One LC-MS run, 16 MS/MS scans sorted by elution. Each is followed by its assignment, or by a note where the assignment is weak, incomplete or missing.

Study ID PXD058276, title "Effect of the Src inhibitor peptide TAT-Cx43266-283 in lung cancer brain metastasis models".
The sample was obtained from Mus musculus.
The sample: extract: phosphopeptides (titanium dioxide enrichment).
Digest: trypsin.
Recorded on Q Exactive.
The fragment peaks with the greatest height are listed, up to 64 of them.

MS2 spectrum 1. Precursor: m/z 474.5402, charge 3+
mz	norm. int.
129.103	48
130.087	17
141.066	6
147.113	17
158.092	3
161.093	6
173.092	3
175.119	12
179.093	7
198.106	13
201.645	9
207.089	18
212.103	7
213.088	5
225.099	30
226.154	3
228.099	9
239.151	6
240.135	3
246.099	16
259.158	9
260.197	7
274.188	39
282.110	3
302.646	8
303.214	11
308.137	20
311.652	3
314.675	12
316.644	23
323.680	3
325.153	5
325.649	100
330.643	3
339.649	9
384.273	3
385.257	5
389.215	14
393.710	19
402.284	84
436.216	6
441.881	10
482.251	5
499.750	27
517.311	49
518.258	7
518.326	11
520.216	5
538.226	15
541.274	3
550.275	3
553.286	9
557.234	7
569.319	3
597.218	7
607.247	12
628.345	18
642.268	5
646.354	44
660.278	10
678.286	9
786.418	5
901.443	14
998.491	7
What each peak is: 147.113 (y(1)), 303.214 (y(2)), 402.284 (y(3)), 201.645 (y(3)^2+), 517.311 (y(4)), 259.158 (y(4)^2+), 646.354 (y(5)), 323.680 (y(5)^2+), 225.099 (b(2)), 212.103 (b(4)^2+), 538.226 (b(5)), 129.103 (y(1)-H2O), 130.087 (y(1)-NH3), 384.273 (y(3)-H2O), 385.257 (y(3)-NH3), 628.345 (y(5)-H2O), 314.675 (y(5)-H2O^2+), 786.418 (y(7)-H3PO4), 393.710 (y(7)-H3PO4^2+), 901.443 (y(8)-H3PO4), 998.491 (y(9)-H3PO4), 499.750 (y(9)-H3PO4^2+), 550.275 (y(10)-H3PO4^2+), 207.089 (b(2)-H2O), 308.137 (b(3)-H2O), 520.216 (b(5)-H2O), 607.247 (b(6)-H3PO4), 678.286 (b(7)-H3PO4), 339.649 (b(7)-H3PO4^2+), 441.881 (parent-H3PO4^3+), 213.088 (internal PD)
Match: HSTPDS[+79.9663]AEDVRK (99%)
Formula: C54H89N18O25P
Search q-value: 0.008
Protein: Alpha-2-HS-glycoprotein (Ahsg, P29699)
Species: Mus musculus
Measured neutral mass: 1420.599 Da

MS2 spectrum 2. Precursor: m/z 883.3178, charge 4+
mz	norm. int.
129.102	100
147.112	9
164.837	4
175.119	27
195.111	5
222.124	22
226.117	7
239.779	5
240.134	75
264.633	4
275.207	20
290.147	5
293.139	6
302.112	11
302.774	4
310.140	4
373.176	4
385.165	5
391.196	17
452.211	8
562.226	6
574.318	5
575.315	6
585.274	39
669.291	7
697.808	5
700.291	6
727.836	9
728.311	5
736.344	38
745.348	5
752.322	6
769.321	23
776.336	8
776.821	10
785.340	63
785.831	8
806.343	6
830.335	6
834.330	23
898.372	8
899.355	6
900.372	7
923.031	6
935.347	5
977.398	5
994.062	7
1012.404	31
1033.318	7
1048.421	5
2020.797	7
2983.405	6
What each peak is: 175.119 (y(1)), 290.147 (y(2)), 391.196 (y(3)), 264.633 (y(4)^2+), 585.274 (y(5)), 293.139 (y(5)^2+), 700.291 (y(6)), 977.398 (y(16)^2+), 373.176 (y(3)-H2O), 769.321 (y(7)-H3PO4), 385.165 (y(7)-H3PO4^2+), 898.372 (y(8)-H3PO4), 1012.404 (y(9)-H3PO4), 728.311 (y(13)-H3PO4^2+), 785.831 (y(14)-H3PO4^2+), 240.134 (b(2)-H2O), 452.211 (b(4)-H2O)
Match: EKPDS[+79.9663]DDS[+79.9663]DGENKREDSEVQNES[+79.9663]DGHTDR (40%); else EKPDS[+79.9663]DDSDGENKREDS[+79.9663]EVQNES[+79.9663]DGHTDR (25%); else EKPDSDDS[+79.9663]DGENKREDS[+79.9663]EVQNES[+79.9663]DGHTDR (25%)
Protein: Protein IWS1 homolog (Iws1, Q8C1D8)
Species: Mus musculus
Measured neutral mass: 3529.242 Da

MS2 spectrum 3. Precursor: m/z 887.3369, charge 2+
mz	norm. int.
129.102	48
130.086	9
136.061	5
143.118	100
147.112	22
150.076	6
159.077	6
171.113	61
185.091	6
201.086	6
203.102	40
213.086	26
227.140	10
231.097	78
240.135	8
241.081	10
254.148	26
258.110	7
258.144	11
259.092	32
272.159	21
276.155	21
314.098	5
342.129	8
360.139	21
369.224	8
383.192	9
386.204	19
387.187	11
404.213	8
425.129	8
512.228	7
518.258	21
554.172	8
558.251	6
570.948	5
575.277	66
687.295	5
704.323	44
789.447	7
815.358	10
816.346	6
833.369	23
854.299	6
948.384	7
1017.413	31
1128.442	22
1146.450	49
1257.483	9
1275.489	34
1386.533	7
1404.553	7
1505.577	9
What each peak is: 147.112 (y(1)), 276.155 (y(2)), 404.213 (y(3)), 518.258 (y(4)), 575.277 (y(5)), 704.323 (y(6)), 833.369 (y(7)), 948.384 (y(8)), 171.113 (b(2)), 272.159 (b(3)), 129.102 (y(1)-H2O), 130.086 (y(1)-NH3), 258.144 (y(2)-H2O), 386.204 (y(3)-H2O), 387.187 (y(3)-NH3), 558.251 (y(5)-NH3), 687.295 (y(6)-NH3), 815.358 (y(7)-H2O), 816.346 (y(7)-NH3), 1017.413 (y(9)-H3PO4), 1146.450 (y(10)-H3PO4), 1275.489 (y(11)-H3PO4), 1404.553 (y(12)-H3PO4), 1505.577 (y(13)-H3PO4), 254.148 (b(3)-H2O), 383.192 (b(4)-H2O), 512.228 (b(5)-H2O), 143.118 (a(2)), 203.102 (internal TE-CO), 213.086 (internal TE-H2O), 231.097 (internal TE), 241.081 (internal EE-H2O), 258.110 (internal QE), 259.092 (internal EE), 342.129 (internal TEE-H2O), 360.139 (internal TEE)
Match: AVTEEES[+79.9663]DEEGNQEK (99%)
Formula: C66H105N18O37P
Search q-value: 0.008
Measured neutral mass: 1772.659 Da

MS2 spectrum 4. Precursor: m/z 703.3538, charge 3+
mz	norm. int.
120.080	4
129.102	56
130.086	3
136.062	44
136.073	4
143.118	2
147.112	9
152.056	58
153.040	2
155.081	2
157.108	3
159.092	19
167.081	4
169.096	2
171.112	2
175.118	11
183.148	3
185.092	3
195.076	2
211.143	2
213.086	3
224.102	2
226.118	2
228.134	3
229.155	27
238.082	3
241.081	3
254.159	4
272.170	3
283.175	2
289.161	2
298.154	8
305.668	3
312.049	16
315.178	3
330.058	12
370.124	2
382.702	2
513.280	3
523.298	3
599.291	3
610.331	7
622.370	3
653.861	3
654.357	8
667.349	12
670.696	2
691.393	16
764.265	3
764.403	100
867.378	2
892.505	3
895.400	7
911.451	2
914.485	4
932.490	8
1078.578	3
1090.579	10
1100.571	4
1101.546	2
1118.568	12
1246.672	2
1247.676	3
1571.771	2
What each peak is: 175.118 (y(1)), 272.170 (y(2)), 513.280 (y(5)), 610.331 (y(6)), 305.668 (y(6)^2+), 667.349 (y(7)), 764.403 (y(8)), 382.702 (y(8)^2+), 892.505 (y(9)), 1078.578 (y(10)), 254.159 (b(2)), 523.298 (b(5)), 622.370 (b(6)), 157.108 (y(1)-H2O), 691.393 (b(7)-H3PO4), 932.490 (b(10)-H3PO4), 1118.568 (b(11)-H3PO4), 1246.672 (b(12)-H3PO4), 670.696 (parent-H3PO4^3+), 283.175 (internal KPG), 159.092 (W immonium), 1247.676 (b(12)-H3PO4 M+1)
Match: RPTPAVS[+79.9663]PGSWKPGPPGSPR (85%); else RPTPAVSPGS[+79.9663]WKPGPPGSPR (10%)
Formula: C91H143N28O28P
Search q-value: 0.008
Protein: Chromosome alignment-maintaining phosphoprotein 1 (Champ1, Q8K327)
Species: Mus musculus
Measured neutral mass: 2107.040 Da

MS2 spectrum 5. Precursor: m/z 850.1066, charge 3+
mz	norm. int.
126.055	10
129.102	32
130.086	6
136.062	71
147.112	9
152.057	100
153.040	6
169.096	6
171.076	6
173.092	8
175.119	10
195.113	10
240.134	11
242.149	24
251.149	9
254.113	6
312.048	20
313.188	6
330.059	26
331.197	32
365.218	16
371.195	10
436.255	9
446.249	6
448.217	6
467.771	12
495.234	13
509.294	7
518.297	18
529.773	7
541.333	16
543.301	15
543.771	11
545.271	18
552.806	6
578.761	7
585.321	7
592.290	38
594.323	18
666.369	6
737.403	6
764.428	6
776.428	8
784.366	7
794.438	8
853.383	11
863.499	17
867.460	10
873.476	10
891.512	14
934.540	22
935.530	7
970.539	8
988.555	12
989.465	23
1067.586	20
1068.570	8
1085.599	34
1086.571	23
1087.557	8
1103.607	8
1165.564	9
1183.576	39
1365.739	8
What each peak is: 147.112 (y(1)), 331.197 (y(3)), 541.333 (y(5)), 989.465 (y(9)), 495.234 (y(9)^2+), 543.771 (y(10)^2+), 1183.576 (y(11)), 592.290 (y(11)^2+), 242.149 (b(2)), 371.195 (b(3)), 764.428 (b(7)), 863.499 (b(8)), 934.540 (b(9)), 467.771 (b(9)^2+), 518.297 (b(10)^2+), 1365.739 (b(14)), 129.102 (y(1)-H2O), 130.086 (y(1)-NH3), 313.188 (y(3)-H2O), 794.438 (y(8)-H3PO4), 446.249 (y(9)-H3PO4^2+), 988.555 (y(10)-H3PO4), 1085.599 (y(11)-H3PO4), 1165.564 (y(11)-H2O), 543.301 (y(11)-H3PO4^2+), 509.294 (b(10)-H2O^2+), 552.806 (b(11)-H2O^2+), 169.096 (internal PA), 173.092 (internal AT), 195.113 (internal PP), 240.134 (internal AAP), 365.218 (internal PPAV), 436.255 (internal PPAVA)
Match: LQEKPPAVATSTAAPPPPSS[+79.9663]PLPSK (80%); else LQEKPPAVATSTAAPPPPS[+79.9663]SPLPSK (20%)
Measured neutral mass: 2547.298 Da

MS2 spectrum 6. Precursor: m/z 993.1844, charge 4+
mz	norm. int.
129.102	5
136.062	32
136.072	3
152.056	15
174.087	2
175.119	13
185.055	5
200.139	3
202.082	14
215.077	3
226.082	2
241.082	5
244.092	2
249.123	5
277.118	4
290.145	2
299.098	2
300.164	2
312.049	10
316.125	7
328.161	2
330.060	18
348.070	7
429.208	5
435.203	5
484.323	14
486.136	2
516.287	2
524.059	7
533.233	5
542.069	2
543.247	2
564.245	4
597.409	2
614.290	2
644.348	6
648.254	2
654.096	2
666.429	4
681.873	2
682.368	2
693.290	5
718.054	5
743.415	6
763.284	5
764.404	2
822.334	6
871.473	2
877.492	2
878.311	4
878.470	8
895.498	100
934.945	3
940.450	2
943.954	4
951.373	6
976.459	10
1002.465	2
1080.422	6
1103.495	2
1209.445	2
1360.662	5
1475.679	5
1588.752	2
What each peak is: 175.119 (y(1)), 516.287 (y(4)), 644.348 (y(5)), 743.415 (y(6)), 871.473 (y(7)), 1360.662 (y(11)), 1475.679 (y(12)), 940.450 (y(16)^2+), 202.082 (b(2)), 316.125 (b(3)), 429.208 (b(4)), 185.055 (b(2)-NH3), 299.098 (b(3)-NH3), 174.087 (a(2))
Match: NSNLMQANQTENHQLAES[+79.9663]PGHLDSC[+57.0215]ELQVQLNNR (85%); else NSNLMQANQT[+79.9663]ENHQLAESPGHLDSC[+57.0215]ELQVQLNNR (5%)
Formula: C157H254N53O62PS2
Protein: Nuclear autoantigen Sp-100 (Sp100, O35892)
Species: Mus musculus
Measured neutral mass: 3968.708 Da

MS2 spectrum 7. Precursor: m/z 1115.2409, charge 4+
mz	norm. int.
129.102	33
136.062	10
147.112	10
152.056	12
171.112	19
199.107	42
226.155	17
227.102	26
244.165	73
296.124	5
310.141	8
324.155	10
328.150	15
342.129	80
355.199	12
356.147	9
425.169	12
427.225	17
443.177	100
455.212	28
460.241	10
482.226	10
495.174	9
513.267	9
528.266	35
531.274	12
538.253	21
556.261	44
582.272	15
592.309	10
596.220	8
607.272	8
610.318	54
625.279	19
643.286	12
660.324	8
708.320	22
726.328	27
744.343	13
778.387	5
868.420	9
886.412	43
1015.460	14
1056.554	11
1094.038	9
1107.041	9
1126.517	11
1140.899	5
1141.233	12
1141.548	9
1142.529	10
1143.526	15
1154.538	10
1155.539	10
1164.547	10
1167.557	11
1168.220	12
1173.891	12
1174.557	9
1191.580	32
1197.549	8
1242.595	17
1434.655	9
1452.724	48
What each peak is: 147.112 (y(1)), 244.165 (y(2)), 460.241 (y(4)), 531.274 (y(5)), 660.324 (y(6)), 886.412 (y(8)), 1015.460 (y(9)), 1143.526 (y(10)), 1242.595 (y(11)), 1452.724 (y(13)), 199.107 (b(2)), 328.150 (b(3)), 443.177 (b(4)), 556.261 (b(5)), 643.286 (b(6)), 744.343 (b(7)), 129.102 (y(1)-H2O), 226.155 (y(2)-H2O), 355.199 (y(3)-H2O), 513.267 (y(5)-H2O), 1164.547 (y(21)-H3PO4^2+), 310.141 (b(3)-H2O), 425.169 (b(4)-H2O), 538.253 (b(5)-H2O), 625.279 (b(6)-H2O), 726.328 (b(7)-H2O), 171.112 (a(2)), 528.266 (a(5)), 227.102 (internal PE), 324.155 (internal PPE), 342.129 (internal PED), 356.147 (internal EPE), 455.212 (internal PEDI), 482.226 (internal PPEGT), 610.318 (internal PPEGTK)
Match: TPEDISTPPEGTKPC[+57.0215]LQT[+79.9663]PVTS[+79.9663]ERGS[+79.9663]PIVQEPEEASEPK (35%); else TPEDISTPPEGTKPC[+57.0215]LQT[+79.9663]PVT[+79.9663]SERGS[+79.9663]PIVQEPEEASEPK (15%); else TPEDISTPPEGT[+79.9663]KPC[+57.0215]LQT[+79.9663]PVTSERGS[+79.9663]PIVQEPEEASEPK (10%); else TPEDISTPPEGT[+79.9663]KPC[+57.0215]LQTPVTS[+79.9663]ERGS[+79.9663]PIVQEPEEASEPK (5%)
Measured neutral mass: 4456.934 Da

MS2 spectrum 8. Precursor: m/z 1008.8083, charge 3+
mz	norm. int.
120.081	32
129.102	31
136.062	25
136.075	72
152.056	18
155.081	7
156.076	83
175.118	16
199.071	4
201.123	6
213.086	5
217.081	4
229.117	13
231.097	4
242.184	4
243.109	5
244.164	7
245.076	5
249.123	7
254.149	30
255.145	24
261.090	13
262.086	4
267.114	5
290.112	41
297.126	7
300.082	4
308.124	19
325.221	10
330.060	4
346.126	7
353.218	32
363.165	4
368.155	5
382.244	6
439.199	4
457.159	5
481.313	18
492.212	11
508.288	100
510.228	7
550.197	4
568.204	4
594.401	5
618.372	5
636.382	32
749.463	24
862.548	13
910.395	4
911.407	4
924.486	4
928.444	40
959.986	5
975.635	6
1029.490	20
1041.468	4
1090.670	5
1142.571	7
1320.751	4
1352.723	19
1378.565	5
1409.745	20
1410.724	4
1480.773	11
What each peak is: 156.076 (y(1)), 255.145 (y(2)), 508.288 (y(5)), 636.382 (y(6)), 749.463 (y(7)), 862.548 (y(8)), 975.635 (y(9)), 1090.670 (y(10)), 1320.751 (y(12)), 308.124 (b(3)), 568.204 (b(5)), 290.112 (b(3)-H2O), 550.197 (b(5)-H2O), 1378.565 (b(12)-H3PO4), 155.081 (internal PG), 201.123 (internal EV-CO), 213.086 (internal ET-H2O), 217.081 (internal ED-CO), 229.117 (internal EV), 231.097 (internal ET), 242.184 (internal LK), 245.076 (internal ED), 254.149 (internal PGV), 261.090 (internal ME), 346.126 (internal TED), 353.218 (internal PGVV), 382.244 (internal KPGV), 136.075 (Y immonium)
Match: GSYMEVEDNRS[+79.9663]QVETEDLILKPGVVH (90%)
Formula: C126H203N34O48PS
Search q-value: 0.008
Protein: Aquaporin-4 (Aqp4, P55088)
Species: Mus musculus
Measured neutral mass: 3023.403 Da

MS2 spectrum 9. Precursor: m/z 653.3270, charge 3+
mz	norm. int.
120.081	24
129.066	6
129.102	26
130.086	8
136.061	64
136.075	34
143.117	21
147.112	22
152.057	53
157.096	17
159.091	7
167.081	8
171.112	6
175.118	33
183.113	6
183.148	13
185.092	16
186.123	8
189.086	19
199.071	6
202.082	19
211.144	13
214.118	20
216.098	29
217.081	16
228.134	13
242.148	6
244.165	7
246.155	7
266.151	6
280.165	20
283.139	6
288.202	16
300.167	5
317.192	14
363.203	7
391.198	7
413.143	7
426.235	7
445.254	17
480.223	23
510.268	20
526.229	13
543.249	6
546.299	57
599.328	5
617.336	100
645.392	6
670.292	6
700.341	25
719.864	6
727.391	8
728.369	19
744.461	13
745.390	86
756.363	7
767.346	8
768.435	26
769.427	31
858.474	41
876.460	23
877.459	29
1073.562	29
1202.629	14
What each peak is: 175.118 (y(1)), 246.155 (y(2)), 317.192 (y(3)), 445.254 (y(4)), 546.299 (y(5)), 617.336 (y(6)), 745.390 (y(7)), 858.474 (y(8)), 1073.562 (y(10)), 1202.629 (y(11)), 214.118 (b(2)), 756.363 (b(7)), 599.328 (y(6)-H2O), 727.391 (y(7)-H2O), 728.369 (y(7)-NH3), 186.123 (a(2)), 300.167 (a(3))
Match: [+43.0058]-GINSNNLESQLQATQAAR (75%)
Measured neutral mass: 1956.959 Da

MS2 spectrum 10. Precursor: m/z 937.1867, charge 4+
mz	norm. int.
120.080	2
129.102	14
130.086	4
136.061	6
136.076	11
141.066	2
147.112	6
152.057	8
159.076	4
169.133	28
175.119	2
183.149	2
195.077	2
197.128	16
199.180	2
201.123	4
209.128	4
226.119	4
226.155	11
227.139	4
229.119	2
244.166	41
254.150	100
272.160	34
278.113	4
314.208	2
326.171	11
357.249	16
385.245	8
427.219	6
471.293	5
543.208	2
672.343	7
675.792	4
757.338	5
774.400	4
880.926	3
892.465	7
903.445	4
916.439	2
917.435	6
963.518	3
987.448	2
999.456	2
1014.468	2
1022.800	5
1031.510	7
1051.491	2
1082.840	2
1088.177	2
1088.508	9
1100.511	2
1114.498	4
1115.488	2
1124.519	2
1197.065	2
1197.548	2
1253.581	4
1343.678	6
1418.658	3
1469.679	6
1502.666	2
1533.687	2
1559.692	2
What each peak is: 147.112 (y(1)), 244.166 (y(2)), 357.249 (y(3)), 471.293 (y(4)), 774.400 (y(7)), 903.445 (y(8)), 1343.678 (y(12)), 672.343 (y(12)^2+), 159.076 (b(2)), 272.160 (b(3)), 385.245 (b(4)), 129.102 (y(1)-H2O), 130.086 (y(1)-NH3), 226.155 (y(2)-H2O), 227.139 (y(2)-NH3), 1014.468 (y(9)-NH3), 880.926 (y(17)-H3PO4^2+), 1115.488 (y(20)-NH3^2+), 1253.581 (y(23)-H3PO4^2+), 1418.658 (y(26)-H3PO4^2+), 1533.687 (y(28)-H3PO4^2+), 141.066 (b(2)-H2O), 254.150 (b(3)-H2O), 169.133 (internal PV-CO), 197.128 (internal PV), 201.123 (internal SL), 229.119 (internal VE), 314.208 (internal SLL), 326.171 (internal PVE), 427.219 (internal PVET), 120.080 (F immonium)
Match: ASLLPVETSQDLEDKMEGSFGS[+79.9663]PSKQESSENLPK isolated at M+1 (60%); else ASLLPVETSQDLEDKMEGS[+79.9663]FGSPSKQESSENLPK isolated at M+1 (25%)
Protein: Activating transcription factor 7-interacting protein 1 (Atf7ip, Q7TT18)
Species: Mus musculus
Measured neutral mass: 3744.718 Da (M+1 peak)

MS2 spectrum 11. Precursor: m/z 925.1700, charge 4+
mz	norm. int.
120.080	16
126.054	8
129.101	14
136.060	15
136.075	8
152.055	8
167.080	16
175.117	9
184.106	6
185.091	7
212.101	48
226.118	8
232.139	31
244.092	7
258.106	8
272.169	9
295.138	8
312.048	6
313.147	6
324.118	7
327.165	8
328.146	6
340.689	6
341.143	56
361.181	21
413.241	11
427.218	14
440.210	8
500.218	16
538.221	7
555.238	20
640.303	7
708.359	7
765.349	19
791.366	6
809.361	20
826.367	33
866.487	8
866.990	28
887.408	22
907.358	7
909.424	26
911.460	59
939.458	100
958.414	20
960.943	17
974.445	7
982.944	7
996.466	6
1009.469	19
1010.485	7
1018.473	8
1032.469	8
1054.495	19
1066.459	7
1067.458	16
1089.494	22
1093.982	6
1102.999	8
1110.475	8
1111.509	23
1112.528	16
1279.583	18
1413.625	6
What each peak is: 175.117 (y(1)), 232.139 (y(2)), 361.181 (y(3)), 907.358 (y(7)), 958.414 (y(15)^2+), 1067.458 (y(17)^2+), 1102.999 (y(18)^2+), 500.218 (b(5)), 826.367 (b(8)), 939.458 (b(9)), 1279.583 (b(12)), 640.303 (b(12)^2+), 1110.475 (y(9)-H3PO4), 909.424 (y(15)-H3PO4^2+), 982.944 (y(16)-H3PO4^2+), 1018.473 (y(17)-H3PO4^2+), 1093.982 (y(18)-H2O^2+), 341.143 (b(7)-NH3^2+), 809.361 (b(8)-NH3), 911.460 (a(9)), 327.165 (internal PTQ), 440.210 (internal PNEV), 708.359 (internal PLERPD), 120.080 (F immonium), 136.075 (Y immonium)
Match: GNDGRPTQLPNEVNAAFPLERPDWDYTT[+79.9663]TEGR isolated at M+1 (35%); else GNDGRPTQLPNEVNAAFPLERPDWDYTTT[+79.9663]EGR isolated at M+1 (30%); else GNDGRPTQLPNEVNAAFPLERPDWDYT[+79.9663]TTEGR isolated at M+1 (25%)
Measured neutral mass: 3696.651 Da (M+1 peak)

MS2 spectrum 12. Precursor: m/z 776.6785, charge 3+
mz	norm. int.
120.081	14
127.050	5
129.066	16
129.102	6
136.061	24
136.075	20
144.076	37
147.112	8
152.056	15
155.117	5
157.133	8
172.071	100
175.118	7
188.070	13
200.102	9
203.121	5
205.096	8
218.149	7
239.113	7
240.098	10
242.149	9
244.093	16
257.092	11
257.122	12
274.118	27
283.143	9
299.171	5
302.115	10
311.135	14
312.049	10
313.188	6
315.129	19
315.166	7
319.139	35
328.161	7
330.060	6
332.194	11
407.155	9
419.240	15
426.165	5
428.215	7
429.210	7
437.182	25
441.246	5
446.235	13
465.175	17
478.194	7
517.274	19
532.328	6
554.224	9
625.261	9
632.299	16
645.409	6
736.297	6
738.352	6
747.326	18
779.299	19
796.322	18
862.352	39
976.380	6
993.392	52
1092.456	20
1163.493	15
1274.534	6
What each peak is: 147.112 (y(1)), 218.149 (y(2)), 332.194 (y(3)), 446.235 (y(4)), 517.274 (y(5)), 632.299 (y(6)), 747.326 (y(7)), 862.352 (y(8)), 993.392 (y(9)), 1092.456 (y(10)), 1163.493 (y(11)), 172.071 (b(1)), 319.139 (b(2)), 796.322 (b(6)), 129.102 (y(1)-H2O), 315.166 (y(3)-NH3), 429.210 (y(4)-NH3), 1274.534 (y(12)-NH3), 302.115 (b(2)-NH3), 465.175 (b(3)-NH3), 779.299 (b(6)-NH3), 144.076 (a(1)), 200.102 (internal QA), 242.149 (internal LQ), 244.093 (internal DQ), 257.122 (internal QQ), 299.171 (internal QAV), 313.188 (internal QAL), 315.129 (internal DQA), 328.161 (internal QQA), 407.155 (internal YDQ), 426.165 (internal FYD), 428.215 (internal DQAL), 441.246 (internal QALQ), 478.194 (internal YDQA), 554.224 (internal FYDQ), 120.081 (F immonium), 136.075 (Y immonium)
Match: [+43.0058]-QFYDQALQQAVMDDDANNAK (90%)
Formula: C97H146N28O37S
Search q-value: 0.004
Protein: CD81 antigen (Cd81, P35762)
Species: Mus musculus
Measured neutral mass: 2327.014 Da

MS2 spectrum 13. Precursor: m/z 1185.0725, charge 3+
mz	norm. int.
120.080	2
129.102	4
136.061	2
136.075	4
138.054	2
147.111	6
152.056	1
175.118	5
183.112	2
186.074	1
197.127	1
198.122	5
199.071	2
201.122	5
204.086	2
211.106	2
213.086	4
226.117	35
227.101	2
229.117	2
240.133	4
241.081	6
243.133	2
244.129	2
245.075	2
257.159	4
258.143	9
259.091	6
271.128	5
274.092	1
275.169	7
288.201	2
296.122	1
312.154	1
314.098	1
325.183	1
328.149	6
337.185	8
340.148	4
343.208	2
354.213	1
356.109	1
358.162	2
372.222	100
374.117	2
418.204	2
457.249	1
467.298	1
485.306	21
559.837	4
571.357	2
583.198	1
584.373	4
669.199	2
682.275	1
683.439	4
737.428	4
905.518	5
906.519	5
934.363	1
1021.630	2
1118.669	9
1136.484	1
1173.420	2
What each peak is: 147.111 (y(1)), 275.169 (y(2)), 372.222 (y(3)), 485.306 (y(4)), 584.373 (y(5)), 683.439 (y(6)), 229.117 (b(2)), 358.162 (b(3)), 129.102 (y(1)-H2O), 257.159 (y(2)-H2O), 258.143 (y(2)-NH3), 354.213 (y(3)-H2O), 467.298 (y(4)-H2O), 211.106 (b(2)-H2O), 340.148 (b(3)-H2O), 201.122 (a(2)), 198.122 (internal PQ-CO), 226.117 (internal PQ), 241.081 (internal EE-H2O), 245.075 (internal ED), 259.091 (internal EE), 356.109 (internal EED-H2O), 374.117 (internal EED)
Match: EVEEDS[+79.9663]EDEEMSEDEDDS[+79.9663]S[+79.9663]GEEEVVIPQK (40%); else EVEEDS[+79.9663]EDEEMS[+79.9663]EDEDDSS[+79.9663]GEEEVVIPQK (20%); else EVEEDS[+79.9663]EDEEMS[+79.9663]EDEDDS[+79.9663]SGEEEVVIPQK (15%); else EVEEDSEDEEMS[+79.9663]EDEDDS[+79.9663]S[+79.9663]GEEEVVIPQK (10%)
Protein: Nucleolin (Ncl, P09405)
Species: Mus musculus
Measured neutral mass: 3552.196 Da

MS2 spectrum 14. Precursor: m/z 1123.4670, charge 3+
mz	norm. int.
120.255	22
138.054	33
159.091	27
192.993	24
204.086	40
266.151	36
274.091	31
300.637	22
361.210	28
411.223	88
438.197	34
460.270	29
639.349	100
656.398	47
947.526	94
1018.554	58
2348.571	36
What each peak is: 361.210 (y(3)), 460.270 (y(4)), 656.398 (y(6)), 947.526 (y(9)), 1018.554 (y(10)), 266.151 (internal APP), 411.223 (internal EPLA), 438.197 (internal PPAGD)
Match: S[+79.9663]APPAGDEPLAETES[+79.9663]ES[+79.9663]EAELAGFSPVVDVK (25%); else SAPPAGDEPLAET[+79.9663]ES[+79.9663]ES[+79.9663]EAELAGFSPVVDVK (15%); else S[+79.9663]APPAGDEPLAET[+79.9663]ESES[+79.9663]EAELAGFSPVVDVK (10%); else S[+79.9663]APPAGDEPLAET[+79.9663]ES[+79.9663]ESEAELAGFSPVVDVK (10%)
Measured neutral mass: 3367.379 Da

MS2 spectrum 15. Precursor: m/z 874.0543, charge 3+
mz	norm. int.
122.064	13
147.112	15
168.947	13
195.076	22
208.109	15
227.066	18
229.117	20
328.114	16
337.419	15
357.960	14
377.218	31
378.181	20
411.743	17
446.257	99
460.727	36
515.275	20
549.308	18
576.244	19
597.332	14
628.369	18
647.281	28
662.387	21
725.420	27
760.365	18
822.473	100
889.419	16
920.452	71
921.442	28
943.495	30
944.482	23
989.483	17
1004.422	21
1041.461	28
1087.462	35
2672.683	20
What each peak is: 147.112 (y(1)), 446.257 (y(4)), 920.452 (y(8)), 460.727 (y(8)^2+), 1087.462 (y(9)), 576.244 (b(5)), 647.281 (b(6)), 760.365 (b(7)), 889.419 (b(8)), 1004.422 (b(9)), 515.275 (y(5)-H3PO4), 628.369 (y(6)-H3PO4), 725.420 (y(7)-H3PO4), 822.473 (y(8)-H3PO4), 411.743 (y(8)-H3PO4^2+), 989.483 (y(9)-H3PO4), 549.308 (b(6)-H3PO4), 662.387 (b(7)-H3PO4), 229.117 (internal VE)
Match: T[+79.9663]PSPLALEDTVELSS[+79.9663]PPLS[+79.9663]PTTK (50%); else TPS[+79.9663]PLALEDTVELSS[+79.9663]PPLS[+79.9663]PTTK (30%); else T[+79.9663]PSPLALEDTVELS[+79.9663]SPPLS[+79.9663]PTTK (5%); else TPS[+79.9663]PLALEDTVELS[+79.9663]SPPLS[+79.9663]PTTK (5%)
Protein: Lymphocyte-specific protein 1 (Lsp1, P19973)
Species: Mus musculus
Measured neutral mass: 2619.141 Da

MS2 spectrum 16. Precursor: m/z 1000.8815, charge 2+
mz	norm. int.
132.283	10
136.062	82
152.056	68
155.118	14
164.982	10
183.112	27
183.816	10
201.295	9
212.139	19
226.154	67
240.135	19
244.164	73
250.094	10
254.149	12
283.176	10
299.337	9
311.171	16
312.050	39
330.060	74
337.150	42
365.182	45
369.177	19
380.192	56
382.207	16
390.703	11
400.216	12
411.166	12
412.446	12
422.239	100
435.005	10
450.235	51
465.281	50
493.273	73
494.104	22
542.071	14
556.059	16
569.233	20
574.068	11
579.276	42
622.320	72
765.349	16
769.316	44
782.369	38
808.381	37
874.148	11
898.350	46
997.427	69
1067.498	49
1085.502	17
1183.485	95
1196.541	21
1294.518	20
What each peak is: 244.164 (y(2)), 411.166 (y(3)), 569.233 (y(5)), 769.316 (y(7)), 898.350 (y(8)), 997.427 (y(9)), 1183.485 (y(11)), 226.154 (y(2)-H2O), 400.216 (y(4)-H3PO4), 450.235 (y(9)-H3PO4^2+), 1085.502 (y(11)-H3PO4), 1294.518 (y(12)-H2O), 254.149 (b(3)-H3PO4), 311.171 (b(4)-H3PO4)
Match: AS[+79.9663]LGS[+79.9663]LEGEVEAEASS[+79.9663]PK (90%)
Formula: C73H124N19O40P3
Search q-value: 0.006
Protein: AHNAK nucleoprotein (Ahnak, E9Q616)
Species: Mus musculus
Measured neutral mass: 1999.748 Da